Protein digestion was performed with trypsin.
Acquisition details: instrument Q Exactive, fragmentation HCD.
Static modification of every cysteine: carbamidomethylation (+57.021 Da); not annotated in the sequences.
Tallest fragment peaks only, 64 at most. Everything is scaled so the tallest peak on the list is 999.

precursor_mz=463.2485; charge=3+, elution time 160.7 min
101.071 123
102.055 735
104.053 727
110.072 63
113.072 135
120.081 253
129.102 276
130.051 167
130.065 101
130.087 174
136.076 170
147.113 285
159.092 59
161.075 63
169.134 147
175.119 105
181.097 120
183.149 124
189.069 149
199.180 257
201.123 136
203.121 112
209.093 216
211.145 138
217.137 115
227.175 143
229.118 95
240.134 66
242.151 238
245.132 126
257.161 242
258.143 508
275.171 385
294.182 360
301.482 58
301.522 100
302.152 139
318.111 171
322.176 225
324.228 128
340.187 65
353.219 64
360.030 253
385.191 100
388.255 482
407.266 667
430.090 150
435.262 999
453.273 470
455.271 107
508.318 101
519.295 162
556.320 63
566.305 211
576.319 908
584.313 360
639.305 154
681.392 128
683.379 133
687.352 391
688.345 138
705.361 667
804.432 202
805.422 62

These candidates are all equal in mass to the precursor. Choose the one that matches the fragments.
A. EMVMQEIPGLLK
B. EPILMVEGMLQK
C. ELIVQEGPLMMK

Best fit: B
Count of matched b and y ions: 1 for A, 11 for B and 1 for C.

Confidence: probable
Alternatives: EPLLMVEGMLQK (unlikely)
Peaks accounted for, assuming the first: 101.07: immonium Q; 102.06: a1; 104.05: immonium M; 129.10: y1-H2O; 130.09: y1-NH3; 147.11: y1; 161.08: int GM-CO; 183.15: int PI-CO; 189.07: int GM; 199.18: int IL-CO; 201.12: int VE-CO; 209.09: b2-H2O; 211.15: int PI; 217.14: int LM-CO; 227.18: int IL; 229.12: int VE; 242.15: int LQ; 245.13: int LM; 257.16: y2-H2O; 258.14: y2-NH3; 275.17: y2; 302.15: int GML; 318.11: int EGM; 322.18: b3-H2O; 324.23: int PIL; 340.19: b3; 388.26: y3; 435.26: b4-H2O; 453.27: b4; 455.27: int PILM; 519.30: y4; 556.32: a5; 566.31: b5-H2O; 576.32: y5; 584.31: b5; 683.38: b6; 687.35: y6-H2O; 705.36: y6; 804.43: y7